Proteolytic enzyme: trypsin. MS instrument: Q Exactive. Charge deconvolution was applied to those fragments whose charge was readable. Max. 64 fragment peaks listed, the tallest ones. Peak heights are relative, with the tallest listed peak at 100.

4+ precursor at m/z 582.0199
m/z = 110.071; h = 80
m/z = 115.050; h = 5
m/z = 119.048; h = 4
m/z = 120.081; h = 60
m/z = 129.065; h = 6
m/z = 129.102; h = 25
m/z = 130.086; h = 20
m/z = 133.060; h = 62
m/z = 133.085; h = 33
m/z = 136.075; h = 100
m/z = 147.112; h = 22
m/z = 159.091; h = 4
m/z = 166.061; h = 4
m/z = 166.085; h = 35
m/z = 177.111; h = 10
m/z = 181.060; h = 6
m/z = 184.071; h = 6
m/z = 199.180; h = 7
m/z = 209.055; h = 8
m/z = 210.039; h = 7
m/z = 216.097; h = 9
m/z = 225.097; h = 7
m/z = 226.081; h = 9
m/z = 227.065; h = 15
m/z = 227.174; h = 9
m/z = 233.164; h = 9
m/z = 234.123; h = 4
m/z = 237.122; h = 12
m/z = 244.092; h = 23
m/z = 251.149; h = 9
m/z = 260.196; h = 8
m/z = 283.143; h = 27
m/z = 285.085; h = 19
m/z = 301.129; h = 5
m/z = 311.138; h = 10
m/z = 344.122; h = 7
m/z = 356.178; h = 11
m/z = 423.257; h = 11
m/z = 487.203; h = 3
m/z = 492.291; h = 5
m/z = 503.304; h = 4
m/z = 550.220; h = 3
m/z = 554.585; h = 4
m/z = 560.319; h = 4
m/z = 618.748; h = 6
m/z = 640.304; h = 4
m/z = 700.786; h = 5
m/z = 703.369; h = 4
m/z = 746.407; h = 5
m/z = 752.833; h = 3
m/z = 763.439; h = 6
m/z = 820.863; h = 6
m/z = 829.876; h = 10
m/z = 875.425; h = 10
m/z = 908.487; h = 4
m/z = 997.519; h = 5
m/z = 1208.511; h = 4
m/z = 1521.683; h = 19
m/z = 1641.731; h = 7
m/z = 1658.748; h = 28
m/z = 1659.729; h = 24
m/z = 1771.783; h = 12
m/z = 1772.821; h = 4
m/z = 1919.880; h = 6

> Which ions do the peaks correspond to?
y1 +K 147.112, y2 +L 260.196, y3 +Y 423.257, y4 +H 560.319, y11 1521.683, y12 +H 1658.748, y12 2+ 829.876, y14 3+ +FI 640.304, b2 +DQ 244.092, y1-H2O 129.102, y1-NH3 130.086, y11-NH3 2+ 752.833, y12-NH3 1641.731, y12-H2O 2+ 820.863, b2-H2O 226.081, b2-NH3 227.065, a2 216.097, internal IH 251.149, internal YF-CO 283.143, internal YH 301.129, internal YF 311.138, internal WHY 487.203, imm(H) 110.071, imm(F) 120.081, imm(Y) 136.075, imm(W) 159.091

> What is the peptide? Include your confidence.
DQYFIHAQM[Oxidation]YHEWHYLK, 0.99

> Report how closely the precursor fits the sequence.
Expected m/z 582.0191; deviation +1.4 ppm.

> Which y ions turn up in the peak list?
y1, y2, y3, y4, y11, y12 and y14.

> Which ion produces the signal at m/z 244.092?
Peak m/z 244.092 -> b2: the first 2 residues (DQ), charge 1+.